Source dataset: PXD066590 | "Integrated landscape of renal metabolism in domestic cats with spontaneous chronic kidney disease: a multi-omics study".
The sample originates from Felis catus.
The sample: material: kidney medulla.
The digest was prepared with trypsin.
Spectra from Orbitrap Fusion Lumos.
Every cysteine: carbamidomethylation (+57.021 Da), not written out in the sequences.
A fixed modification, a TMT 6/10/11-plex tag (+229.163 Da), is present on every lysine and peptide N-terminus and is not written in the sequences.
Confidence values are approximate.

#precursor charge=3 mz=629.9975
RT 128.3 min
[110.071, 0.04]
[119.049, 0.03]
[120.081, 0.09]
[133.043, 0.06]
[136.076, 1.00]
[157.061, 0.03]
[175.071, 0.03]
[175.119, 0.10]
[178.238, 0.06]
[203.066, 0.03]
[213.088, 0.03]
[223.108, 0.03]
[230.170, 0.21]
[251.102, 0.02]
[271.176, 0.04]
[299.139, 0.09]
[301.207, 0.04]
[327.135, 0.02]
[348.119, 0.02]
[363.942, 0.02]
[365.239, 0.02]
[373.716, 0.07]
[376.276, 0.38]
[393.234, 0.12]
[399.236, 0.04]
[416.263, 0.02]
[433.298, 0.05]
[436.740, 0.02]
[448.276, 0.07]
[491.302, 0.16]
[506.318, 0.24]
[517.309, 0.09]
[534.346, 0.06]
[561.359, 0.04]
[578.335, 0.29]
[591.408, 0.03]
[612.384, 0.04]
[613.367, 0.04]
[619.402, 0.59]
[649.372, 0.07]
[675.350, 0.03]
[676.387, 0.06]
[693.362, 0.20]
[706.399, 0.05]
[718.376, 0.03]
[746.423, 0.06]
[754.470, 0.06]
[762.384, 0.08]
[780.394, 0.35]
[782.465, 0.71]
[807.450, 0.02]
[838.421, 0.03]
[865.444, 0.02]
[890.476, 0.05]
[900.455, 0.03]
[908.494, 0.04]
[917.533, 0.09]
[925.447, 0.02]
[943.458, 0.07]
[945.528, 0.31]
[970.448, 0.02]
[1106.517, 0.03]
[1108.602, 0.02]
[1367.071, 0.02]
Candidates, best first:
#1 YLLYYYSDSDK (firm)
Modified residues: only the fixed ones | Molecular formula: C84[13C]8H132N14[15N]2O26 | Theoretical neutral mass: 1886.9708 Da | Explained intensity: 77% | Backbone bonds with an ion: 10 of 10 | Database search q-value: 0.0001 | Measured neutral mass: 1886.971 Da
Identified fragments: 376.28 y1, 491.30 y2, 578.34 y3, 693.36 y4, 780.39 y5, 943.46 y6, 1106.52 y7, 393.23 b1, 506.32 b2, 619.40 b3, 782.47 b4, 945.53 b5, 1108.60 b6, 675.35 y4-H2O, 762.38 y5-H2O, 925.45 y6-H2O, 365.24 a1, 591.41 a3, 754.47 a4, 917.53 a5, 175.07 internal SD-CO, 203.07 internal SD, 223.11 internal YS-CO, 251.10 internal YS, 299.14 internal YY-CO, 327.14 internal YY, 136.08 imm. Y, 230.17 tag ion